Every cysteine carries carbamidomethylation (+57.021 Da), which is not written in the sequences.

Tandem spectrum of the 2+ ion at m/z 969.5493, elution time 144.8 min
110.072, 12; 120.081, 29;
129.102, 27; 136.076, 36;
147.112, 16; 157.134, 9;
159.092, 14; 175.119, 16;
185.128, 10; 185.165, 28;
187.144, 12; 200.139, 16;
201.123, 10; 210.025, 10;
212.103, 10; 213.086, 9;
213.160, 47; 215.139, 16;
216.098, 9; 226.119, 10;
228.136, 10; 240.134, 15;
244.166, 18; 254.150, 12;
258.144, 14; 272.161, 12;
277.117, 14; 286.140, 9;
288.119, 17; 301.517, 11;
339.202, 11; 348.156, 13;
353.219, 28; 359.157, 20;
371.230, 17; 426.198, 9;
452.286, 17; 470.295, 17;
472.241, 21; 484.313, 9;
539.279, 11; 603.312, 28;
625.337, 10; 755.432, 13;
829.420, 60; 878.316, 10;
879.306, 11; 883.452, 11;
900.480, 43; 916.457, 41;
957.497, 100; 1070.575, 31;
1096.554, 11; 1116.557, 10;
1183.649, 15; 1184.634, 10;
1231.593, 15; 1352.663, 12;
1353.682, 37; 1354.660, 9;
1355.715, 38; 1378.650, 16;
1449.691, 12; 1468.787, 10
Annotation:
y1 +K 147.11
y5 603.31
y8 +PTV 900.48
y9 +G 957.50
y10 +L 1070.58
y11 +L 1183.65
y13 +GD 1355.72
y14 +I 1468.79
b2 +IV 213.16
b5 +VSA 470.30
b8 +IGD 755.43
y1-H2O 129.10
y4-NH3 472.24
y8-NH3 883.45
b5-H2O 452.29
a2 185.17
internal VSA-H2O 240.13
internal SAI-H2O 254.15
internal VSA 258.14
internal SAI 272.16
internal IGD 286.14
internal VSAI 371.23
Putative peptide: IVVSAIGDLLGPTVNNLDK
Confidence: 0.99
Modifications: none
Molecular formula: C86H148N22O28
Theoretical neutral mass: 1937.0833 Da
Precursor error: +0.4 ppm
Bonds covered: 9 of 18
Residues the ladder does not order: I1-V2, V3-A5, G7-D8, P12-V14, N15-D18

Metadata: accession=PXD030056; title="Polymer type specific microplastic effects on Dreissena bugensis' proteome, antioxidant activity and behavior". The sample is from Dreissena rostriformis bugensis. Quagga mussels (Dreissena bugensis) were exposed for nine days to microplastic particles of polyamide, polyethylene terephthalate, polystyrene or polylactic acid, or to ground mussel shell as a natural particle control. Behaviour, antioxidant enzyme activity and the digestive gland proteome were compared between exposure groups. Experimental condition: material: digestive gland. Digestion was done with trypsin. MS used: Q Exactive HF-X.